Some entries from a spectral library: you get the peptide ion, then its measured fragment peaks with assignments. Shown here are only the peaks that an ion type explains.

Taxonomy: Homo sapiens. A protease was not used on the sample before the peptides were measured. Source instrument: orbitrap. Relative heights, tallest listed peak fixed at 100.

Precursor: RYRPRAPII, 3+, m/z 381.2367
132.1022 = 19 <y1+>
136.0761 = 30 <Y immonium>
476.2735 = 16 <b3+>
666.4317 = 9 <y6+>
712.4043 = 38 <b5-NH3+>
729.4271 = 22 <b5+>
772.4694 = 23 <a6+>
783.4382 = 100 <b6-NH3+>
800.4652 = 8 <b6+>
880.4918 = 26 <b7-NH3+>
897.5237 = 57 <b7+>
993.5768 = 17 <b8-NH3+>
Chance of being right: 0.99

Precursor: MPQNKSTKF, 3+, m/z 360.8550
120.0812 = 100 <F immonium>
294.1822 = 19 <y2+>
395.2325 = 26 <y3+>
475.2608 = 24 <y8++>
482.2614 = 14 <y4+>
724.4000 = 23 <y6+>
835.4328 = 16 <y7-NH3+>
949.5228 = 24 <y8+>
Chance of being right: 0.99

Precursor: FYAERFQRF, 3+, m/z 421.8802
120.0812 = 100 <F immonium>
136.0762 = 49 <Y immonium>
166.0869 = 5 <y1+>
173.0926 = 4 <internal AE-CO>
201.0877 = 1 <internal AE>
207.1134 = 6 <internal YA-CO>
235.1076 = 2 <internal YA>
283.1451 = 9 <a2+>
305.1616 = 2 <y2-NH3+>
322.1891 = 1 <y2+>
357.1891 = 1 <internal AER>
450.2476 = 4 <y3+>
504.2587 = 2 <internal AERF>
597.3173 = 7 <y4+>
632.3179 = 2 <prec++>
736.3913 = 6 <y5-NH3+>
753.4193 = 5 <y5+>
865.4354 = 8 <y6-NH3+>
882.4599 = 2 <y6+>
936.4702 = 10 <y7-NH3+>
953.4978 = 40 <y7+>
1099.5304 = 2 <y8-NH3+>
1116.5616 = 39 <y8+>
Chance of being right: 0.99